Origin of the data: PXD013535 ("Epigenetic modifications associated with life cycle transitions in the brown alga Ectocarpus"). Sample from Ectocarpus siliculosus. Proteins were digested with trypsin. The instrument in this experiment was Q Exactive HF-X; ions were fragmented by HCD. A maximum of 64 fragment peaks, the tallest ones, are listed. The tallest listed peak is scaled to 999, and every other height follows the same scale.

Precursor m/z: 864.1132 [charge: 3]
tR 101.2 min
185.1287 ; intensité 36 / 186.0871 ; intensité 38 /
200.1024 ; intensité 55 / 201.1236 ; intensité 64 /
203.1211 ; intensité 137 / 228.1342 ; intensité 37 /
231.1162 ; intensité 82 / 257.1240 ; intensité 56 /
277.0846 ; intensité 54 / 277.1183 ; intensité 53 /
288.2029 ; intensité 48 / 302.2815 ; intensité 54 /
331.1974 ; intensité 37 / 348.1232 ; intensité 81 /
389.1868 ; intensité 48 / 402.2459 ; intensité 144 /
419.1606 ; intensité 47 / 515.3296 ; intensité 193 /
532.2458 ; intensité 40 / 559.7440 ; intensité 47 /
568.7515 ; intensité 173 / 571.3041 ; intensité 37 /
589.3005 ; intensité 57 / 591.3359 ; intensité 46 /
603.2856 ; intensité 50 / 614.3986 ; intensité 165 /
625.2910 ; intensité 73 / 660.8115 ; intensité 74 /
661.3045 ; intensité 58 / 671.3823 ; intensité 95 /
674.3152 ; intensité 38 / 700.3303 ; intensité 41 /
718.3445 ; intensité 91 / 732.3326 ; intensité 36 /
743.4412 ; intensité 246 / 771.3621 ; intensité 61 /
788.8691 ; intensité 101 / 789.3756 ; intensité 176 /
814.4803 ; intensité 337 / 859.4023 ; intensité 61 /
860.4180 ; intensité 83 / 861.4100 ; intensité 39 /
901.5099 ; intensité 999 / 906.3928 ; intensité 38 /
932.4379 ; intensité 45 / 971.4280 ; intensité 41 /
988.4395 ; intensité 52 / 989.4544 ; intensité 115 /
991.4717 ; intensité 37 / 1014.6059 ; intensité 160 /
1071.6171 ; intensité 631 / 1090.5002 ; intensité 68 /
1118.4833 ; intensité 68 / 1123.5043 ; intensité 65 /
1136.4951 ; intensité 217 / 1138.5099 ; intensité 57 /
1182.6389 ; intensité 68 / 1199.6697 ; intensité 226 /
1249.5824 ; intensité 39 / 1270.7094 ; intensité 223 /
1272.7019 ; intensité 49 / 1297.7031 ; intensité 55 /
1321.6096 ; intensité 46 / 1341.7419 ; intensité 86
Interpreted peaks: 288.2029: y2, 402.2459: y3, 515.3296: y4, 614.3986: y5, 743.4412: y6, 814.4803: y7, 901.5099: y8, 1071.6171: y10, 1199.6697: y11, 1270.7094: y12, 1341.7419: y13, 671.3823: y13++, 231.1162: b2, 389.1868: b4, 589.3005: b6, 718.3445: b7, 789.3756: b8, 860.4180: b9, 989.4544: b10, 1136.4951: b11, 1249.5824: b12, 1182.6389: y11-NH3, 591.3359: y11-H2O++, 700.3303: b7-H2O, 1118.4833: b11-H2O, 203.1211: a2, 185.1287: internal-LA, 186.0871: internal-QG, 200.1024: internal-AQ, 201.1236: internal-SL, 228.1342: internal-IN, 257.1240: internal-AQG, 277.0846: internal-EM(ox), 348.1232: internal-AEM(ox), 419.1606: internal-AAEM(ox)
Putative IDs:
#1 MVGTSLEAAEM(ox)LAAQGISAEVINLR, 99%
Formula: C109H188N30O38S2; Theoretical neutral mass: 2589.3142 Da; Error: +1.4 ppm; Bonds covered: 19 of 24; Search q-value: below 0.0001; Protein match: Pyruvate dehydrogenase E1 component subunit beta (PDH, D8LIJ4); Location: 247-271; Precursor neutral mass: 2589.318 Da